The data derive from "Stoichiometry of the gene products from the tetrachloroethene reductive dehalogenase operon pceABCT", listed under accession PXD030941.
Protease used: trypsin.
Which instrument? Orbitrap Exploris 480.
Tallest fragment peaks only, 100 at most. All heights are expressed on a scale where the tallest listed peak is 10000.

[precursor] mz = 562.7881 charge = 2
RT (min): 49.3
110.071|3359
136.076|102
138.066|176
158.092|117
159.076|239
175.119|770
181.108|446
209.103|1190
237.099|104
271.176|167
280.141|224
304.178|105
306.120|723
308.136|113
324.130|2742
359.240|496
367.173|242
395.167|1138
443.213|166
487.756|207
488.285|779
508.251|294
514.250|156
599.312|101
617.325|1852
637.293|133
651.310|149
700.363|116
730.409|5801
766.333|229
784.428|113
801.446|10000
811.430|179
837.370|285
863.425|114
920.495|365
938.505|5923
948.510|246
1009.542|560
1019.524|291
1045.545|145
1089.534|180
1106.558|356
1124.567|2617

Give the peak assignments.
801.446,y7
938.505,y8
730.409,y6
110.071,imm(H)
324.130,b3
1124.567,precursor
617.325,y5
209.103,int AH
395.167,b4
488.285,y4
175.119,y1
306.120,b3-H2O
1009.542,y9
359.240,y3
181.108,int AH-CO
920.495,y8-H2O
508.251,b5
837.370,b8
367.173,a4
159.076,a2
766.333,b7
280.141,int AHA
271.176,y2-NH3
443.213,int ALEE
637.293,b6
158.092,y1-NH3
599.312,y5-H2O

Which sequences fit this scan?
DAHALEEAIR
ID confidence: near certain, 99%

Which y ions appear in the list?
y1, y3, y4, y5, y6, y7, y8 and y9.

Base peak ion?
That's y7 at m/z 801.446, in other words the last 7 residues (ALEEAIR), charge 1+.

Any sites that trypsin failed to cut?
None were missed.

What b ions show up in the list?
b3, b4, b5, b6, b7 and b8.